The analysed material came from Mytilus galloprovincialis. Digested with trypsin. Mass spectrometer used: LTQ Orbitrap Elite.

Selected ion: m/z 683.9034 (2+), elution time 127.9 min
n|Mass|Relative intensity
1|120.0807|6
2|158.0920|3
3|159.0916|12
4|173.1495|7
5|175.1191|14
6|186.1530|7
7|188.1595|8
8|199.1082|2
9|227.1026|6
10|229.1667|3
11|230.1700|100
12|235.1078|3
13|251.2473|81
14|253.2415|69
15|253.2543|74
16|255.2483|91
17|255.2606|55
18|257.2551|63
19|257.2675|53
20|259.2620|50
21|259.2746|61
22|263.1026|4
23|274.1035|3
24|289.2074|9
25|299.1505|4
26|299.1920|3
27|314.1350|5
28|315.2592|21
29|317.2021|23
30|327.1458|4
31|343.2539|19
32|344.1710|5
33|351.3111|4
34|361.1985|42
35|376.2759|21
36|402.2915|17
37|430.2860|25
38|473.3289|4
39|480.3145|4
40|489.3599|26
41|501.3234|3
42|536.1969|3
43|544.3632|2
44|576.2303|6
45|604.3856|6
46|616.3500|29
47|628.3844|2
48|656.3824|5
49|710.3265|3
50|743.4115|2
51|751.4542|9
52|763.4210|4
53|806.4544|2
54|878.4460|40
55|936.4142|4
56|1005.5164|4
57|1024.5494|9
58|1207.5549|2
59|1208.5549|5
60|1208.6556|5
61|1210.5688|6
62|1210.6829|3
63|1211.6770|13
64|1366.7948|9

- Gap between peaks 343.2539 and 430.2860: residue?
  The distance between the peaks is 87.0321, which fits the residue mass of serine (S), 87.0320.

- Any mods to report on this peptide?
  Yes, this peptide has a TMT 6/10/11-plex tag on the N-terminus and a TMT 6/10/11-plex tag on K8.

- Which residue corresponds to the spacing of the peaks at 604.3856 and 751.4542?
  The residue matching the gap of 147.0686 is phenylalanine (F), residue mass 147.0684.

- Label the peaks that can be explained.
  y1+ = 376.2759, y2+ = 489.3599, y3+ = 604.3856, y4+ = 751.4542, y7+ = 1024.5494, b1+ = 343.2539, b2+ = 430.2860, b3+ = 501.3234, b4+ = 616.3500, b5+ = 763.4210, b6+ = 878.4460, a1+ = 315.2592, a2+ = 402.2915, a3+ = 473.3289, prec+ = 1366.7948, internal-SAD = 274.1035, Imm-F = 120.0807, tag ion = 230.1700

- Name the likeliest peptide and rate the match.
  * (+229.16)-LSADFDIK(+229.16) | confident, 99%
Further peaks fit a co-eluting peptide: (+229.16)-SIPESFDWR, 2+, precursor 683.35. Ions: y1+ = 175.1191, y2+ = 361.1985, b4+ = 656.3824, y5+ = 710.3265, b5+ = 743.4115, y7+ = 936.4142